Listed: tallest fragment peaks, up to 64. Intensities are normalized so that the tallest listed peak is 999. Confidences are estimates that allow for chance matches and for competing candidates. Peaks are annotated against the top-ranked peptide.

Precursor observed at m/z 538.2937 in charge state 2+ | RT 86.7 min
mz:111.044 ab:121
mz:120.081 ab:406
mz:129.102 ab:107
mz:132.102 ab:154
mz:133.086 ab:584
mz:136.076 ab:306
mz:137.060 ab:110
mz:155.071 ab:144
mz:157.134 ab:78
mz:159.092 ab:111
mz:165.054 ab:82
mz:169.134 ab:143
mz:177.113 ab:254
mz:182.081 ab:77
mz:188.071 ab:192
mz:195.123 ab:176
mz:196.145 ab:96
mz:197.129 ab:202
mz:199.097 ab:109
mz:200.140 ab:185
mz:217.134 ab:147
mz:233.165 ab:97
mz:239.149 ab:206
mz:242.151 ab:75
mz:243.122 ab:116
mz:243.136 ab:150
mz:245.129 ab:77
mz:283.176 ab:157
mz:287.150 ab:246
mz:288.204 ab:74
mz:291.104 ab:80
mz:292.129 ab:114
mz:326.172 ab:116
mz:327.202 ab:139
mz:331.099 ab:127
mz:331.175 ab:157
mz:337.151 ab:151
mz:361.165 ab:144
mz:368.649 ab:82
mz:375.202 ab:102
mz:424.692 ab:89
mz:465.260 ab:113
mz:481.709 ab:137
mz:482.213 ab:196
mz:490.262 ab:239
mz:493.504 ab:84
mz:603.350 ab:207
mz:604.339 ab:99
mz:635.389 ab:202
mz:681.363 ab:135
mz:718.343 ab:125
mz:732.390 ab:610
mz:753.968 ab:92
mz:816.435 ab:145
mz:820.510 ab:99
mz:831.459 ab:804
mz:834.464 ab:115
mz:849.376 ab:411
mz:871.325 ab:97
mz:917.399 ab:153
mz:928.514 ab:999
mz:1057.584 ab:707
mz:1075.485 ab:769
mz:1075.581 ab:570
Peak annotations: 132.102 = y1, 288.204 = y2, 490.262 = y4, 603.350 = y5, 732.390 = y6, 831.459 = y7, 928.514 = y8, 245.129 = b2, 217.134 = a2, 1075.581 = precursor, 326.172 = int PVE, 120.081 = immonium F
Assignment: FPVEISDRL (0.99)
Source protein: Solute carrier family 12 member 8 (SLC12A8, A0AV02)
Position in protein: 515-523
Organism: Homo sapiens
Residues whose order the peaks leave open: S6-D7

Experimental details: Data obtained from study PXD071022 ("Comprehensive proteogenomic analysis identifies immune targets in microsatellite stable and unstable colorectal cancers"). The sample was obtained from Homo sapiens. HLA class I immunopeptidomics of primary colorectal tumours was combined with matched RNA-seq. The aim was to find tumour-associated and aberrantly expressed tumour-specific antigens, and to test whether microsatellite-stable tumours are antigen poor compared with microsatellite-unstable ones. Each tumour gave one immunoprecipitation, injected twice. Sample details: material: primary tumor tissue (rectum); clinical group: rectum adenocarcinoma; extract: HLA class I peptides (W6/32 immunoprecipitation). Proteolytic digestion was not part of the sample preparation. MS/MS acquired on Orbitrap Ascend.